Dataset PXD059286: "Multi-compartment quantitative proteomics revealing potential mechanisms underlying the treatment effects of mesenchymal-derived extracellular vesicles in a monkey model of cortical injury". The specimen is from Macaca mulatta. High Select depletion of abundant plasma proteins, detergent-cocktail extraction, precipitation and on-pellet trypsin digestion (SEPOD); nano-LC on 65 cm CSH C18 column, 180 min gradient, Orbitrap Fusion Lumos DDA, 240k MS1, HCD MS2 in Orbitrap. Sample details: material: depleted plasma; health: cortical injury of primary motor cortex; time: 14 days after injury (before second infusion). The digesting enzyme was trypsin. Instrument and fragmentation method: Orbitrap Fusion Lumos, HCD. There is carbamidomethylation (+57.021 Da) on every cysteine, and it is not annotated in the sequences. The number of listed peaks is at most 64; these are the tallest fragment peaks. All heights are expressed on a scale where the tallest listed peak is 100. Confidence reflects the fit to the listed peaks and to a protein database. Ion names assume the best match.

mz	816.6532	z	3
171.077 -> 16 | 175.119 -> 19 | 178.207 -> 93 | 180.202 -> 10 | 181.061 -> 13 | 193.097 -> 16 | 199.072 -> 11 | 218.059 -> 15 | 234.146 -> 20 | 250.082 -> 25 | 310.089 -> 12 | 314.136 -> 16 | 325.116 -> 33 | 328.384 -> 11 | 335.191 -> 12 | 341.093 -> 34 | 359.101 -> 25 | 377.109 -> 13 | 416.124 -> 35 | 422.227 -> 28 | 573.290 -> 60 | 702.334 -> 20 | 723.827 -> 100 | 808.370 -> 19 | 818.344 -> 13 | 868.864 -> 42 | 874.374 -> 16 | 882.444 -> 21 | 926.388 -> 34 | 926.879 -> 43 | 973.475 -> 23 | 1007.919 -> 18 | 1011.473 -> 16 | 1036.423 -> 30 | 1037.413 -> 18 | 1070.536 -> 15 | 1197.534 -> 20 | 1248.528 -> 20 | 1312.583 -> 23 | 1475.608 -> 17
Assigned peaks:
- 199.072: b2-H2O
- 234.146: y2
- 335.191: y3
- 359.101: b3-H2O
- 377.109: b3
- 416.124: b4-H2O
- 422.227: y4
- 818.344: y13++
- 868.864: y14++
- 882.444: y8
- 926.388: y15++
- 1007.919: y16++
- 1011.473: y9
- 1036.423: y17++
- 1197.534: y10
- 1312.583: y11
Ranked matches:
#1 ESCGYDTCYDWEKCTASTSK (confidence 99%)
Theoretical neutral mass: 2446.9352 Da | Bond coverage: 12 of 19 | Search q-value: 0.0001 | Order not shown by the fragments: E1-C3, C8-Y9, K13-A16, S19-K20